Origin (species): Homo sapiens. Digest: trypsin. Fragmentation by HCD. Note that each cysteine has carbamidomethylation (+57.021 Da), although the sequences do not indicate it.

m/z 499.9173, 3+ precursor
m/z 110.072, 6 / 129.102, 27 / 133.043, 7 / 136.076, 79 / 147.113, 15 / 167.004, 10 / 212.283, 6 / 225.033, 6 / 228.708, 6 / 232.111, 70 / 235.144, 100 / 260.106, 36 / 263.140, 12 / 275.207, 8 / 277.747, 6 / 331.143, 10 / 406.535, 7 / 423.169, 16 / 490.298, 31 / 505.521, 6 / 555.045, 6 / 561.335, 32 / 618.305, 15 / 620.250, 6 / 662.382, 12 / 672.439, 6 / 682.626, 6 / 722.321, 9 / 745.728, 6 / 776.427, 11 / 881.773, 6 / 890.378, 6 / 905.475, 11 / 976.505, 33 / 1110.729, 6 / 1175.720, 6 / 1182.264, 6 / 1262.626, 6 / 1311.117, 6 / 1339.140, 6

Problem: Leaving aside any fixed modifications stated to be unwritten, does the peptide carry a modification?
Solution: Negative.

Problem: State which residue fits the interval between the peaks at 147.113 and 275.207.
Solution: Gap 128.094: lysine (K), residue mass 128.095.

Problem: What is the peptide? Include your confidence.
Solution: YVCVAENTAGSAKK
Confidence: 0.99

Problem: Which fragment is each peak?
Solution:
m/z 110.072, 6 [?] / 129.102, 27 [y1-18] / 133.043, 7 [imm C(cam)] / 136.076, 79 [imm Y] / 147.113, 15 [y1] / 167.004, 10 [?] / 212.283, 6 [?] / 225.033, 6 [?] / 228.708, 6 [?] / 232.111, 70 [int(VC-28)] / 235.144, 100 [a2] / 260.106, 36 [int(VC)] / 263.140, 12 [b2] / 275.207, 8 [y2] / 277.747, 6 [?] / 331.143, 10 [int(CVA)] / 406.535, 7 [?] / 423.169, 16 [b3] / 490.298, 31 [y5] / 505.521, 6 [?] / 555.045, 6 [?] / 561.335, 32 [y6] / 618.305, 15 [y12(2+)] / 620.250, 6 [?] / 662.382, 12 [y7] / 672.439, 6 [?] / 682.626, 6 [?] / 722.321, 9 [b6] / 745.728, 6 [?] / 776.427, 11 [y8] / 881.773, 6 [?] / 890.378, 6 [?] / 905.475, 11 [y9] / 976.505, 33 [y10] / 1110.729, 6 [?] / 1175.720, 6 [?] / 1182.264, 6 [?] / 1262.626, 6 [?] / 1311.117, 6 [?] / 1339.140, 6 [?]

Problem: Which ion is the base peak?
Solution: Assignment for m/z 235.144: a2, i.e. the first 2 residues (YV), charge 1+, minus CO.

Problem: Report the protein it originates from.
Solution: Hemicentin-1 (HMCN1, Q96RW7), residues 2941 to 2954.

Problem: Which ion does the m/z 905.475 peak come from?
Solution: It is y9 at m/z 905.475: the last 9 residues (ENTAGSAKK), charge 1+.

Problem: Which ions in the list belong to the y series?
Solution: y1, y2, y5, y6, y7, y8, y9, y10 and y12.